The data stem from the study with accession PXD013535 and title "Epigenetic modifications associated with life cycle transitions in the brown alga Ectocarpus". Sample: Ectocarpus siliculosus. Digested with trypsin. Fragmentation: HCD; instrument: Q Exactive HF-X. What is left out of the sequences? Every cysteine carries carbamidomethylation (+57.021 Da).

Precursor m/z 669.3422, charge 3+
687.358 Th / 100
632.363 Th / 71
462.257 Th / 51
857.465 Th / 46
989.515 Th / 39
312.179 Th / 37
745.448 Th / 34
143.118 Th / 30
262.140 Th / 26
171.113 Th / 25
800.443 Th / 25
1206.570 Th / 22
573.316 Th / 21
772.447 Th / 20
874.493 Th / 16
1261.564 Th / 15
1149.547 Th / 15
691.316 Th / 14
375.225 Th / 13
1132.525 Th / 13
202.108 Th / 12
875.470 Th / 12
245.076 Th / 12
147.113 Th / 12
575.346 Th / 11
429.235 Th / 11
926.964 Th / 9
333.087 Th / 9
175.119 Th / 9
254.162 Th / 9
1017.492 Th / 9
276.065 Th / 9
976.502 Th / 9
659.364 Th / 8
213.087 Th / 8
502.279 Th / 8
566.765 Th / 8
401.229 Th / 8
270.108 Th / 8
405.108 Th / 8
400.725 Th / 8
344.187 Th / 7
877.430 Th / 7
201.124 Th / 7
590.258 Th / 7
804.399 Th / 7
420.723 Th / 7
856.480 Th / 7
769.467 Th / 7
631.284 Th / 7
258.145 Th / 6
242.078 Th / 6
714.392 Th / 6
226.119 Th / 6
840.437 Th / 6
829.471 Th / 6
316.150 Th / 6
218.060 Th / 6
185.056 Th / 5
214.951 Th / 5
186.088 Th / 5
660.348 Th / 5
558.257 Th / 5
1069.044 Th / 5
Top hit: RPFTANLGCDELGISLDK
Confidence in the match: 99%
Molecular formula: C86H140N24O29S; Calculated monoisotopic mass: 2004.9939 Da; Precursor error: +5.4 ppm; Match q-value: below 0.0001; Measured neutral mass: 2005.005 Da; Residues whose order the peaks leave open: R1-P2
Assignments: {"143.118": "int(LG-CO)", "147.113": "y1", "171.113": "int(LG)", "186.088": "int(AN)", "201.124": "int(IS)", "218.060": "int(GC)", "245.076": "int(DE)", "254.162": "b2", "258.145": "int(GIS)", "262.140": "y2", "276.065": "int(CD)", "316.150": "int(SLD)", "333.087": "int(GCD)", "375.225": "y3", "400.725": "b7^2", "401.229": "b3", "405.108": "int(CDE)", "420.723": "b8-NH3^2", "429.235": "b8^2", "462.257": "y4", "502.279": "b4", "558.257": "b10-NH3^2", "566.765": "b10^2", "573.316": "b5", "575.346": "y5", "631.284": "b11^2", "632.363": "y6", "659.364": "a6", "687.358": "b6", "745.448": "y7", "772.447": "a7", "800.443": "b7", "829.471": "a8", "840.437": "b8-NH3", "856.480": "y8-H2O", "857.465": "b8", "874.493": "y8", "989.515": "y9", "1017.492": "b9", "1132.525": "b10", "1149.547": "y10", "1206.570": "y11", "1261.564": "b11"}